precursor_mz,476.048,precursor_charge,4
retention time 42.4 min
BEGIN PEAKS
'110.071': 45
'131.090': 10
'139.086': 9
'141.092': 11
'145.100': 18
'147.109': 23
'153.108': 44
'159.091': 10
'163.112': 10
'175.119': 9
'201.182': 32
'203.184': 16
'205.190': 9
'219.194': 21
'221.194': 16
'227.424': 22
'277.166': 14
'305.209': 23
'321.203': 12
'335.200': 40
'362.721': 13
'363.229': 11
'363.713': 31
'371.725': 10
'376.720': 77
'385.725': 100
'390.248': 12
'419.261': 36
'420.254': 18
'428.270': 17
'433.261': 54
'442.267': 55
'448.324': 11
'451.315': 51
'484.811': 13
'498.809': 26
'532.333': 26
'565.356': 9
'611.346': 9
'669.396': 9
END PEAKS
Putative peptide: (+304.21)-NLHTLILINNK(+304.21) (very high, 99%)
PTMs: an iTRAQ 8-plex tag on the N-terminus and an iTRAQ 8-plex tag on K11 | Molecular formula: C72[13C]14H149N23[15N]2O22 | Intensity explained: 53% | Bond coverage: 7 of 10 | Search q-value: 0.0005 | Neutral mass: 1900.163 Da
Peak assignments: 385.73 (b4²⁺), 376.72 (b4-H2O²⁺), 442.27 (b5²⁺), 433.26 (b5-H2O²⁺), 451.32 (y1), 110.07 (Imm-H), 335.20 (b3²⁺), 532.33 (b2), 498.81 (b6²⁺), 305.21 (tag ion), 669.40 (b3), 565.36 (y2)

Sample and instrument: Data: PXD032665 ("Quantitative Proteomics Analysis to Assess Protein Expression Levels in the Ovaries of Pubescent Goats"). The sample under study is from Capra hircus. The sample: strain: Anhui white goat; material: ovary; itraq mix: prepubertal and pubertal ovaries. Digestion: trypsin. Data were collected on Q Exactive HF.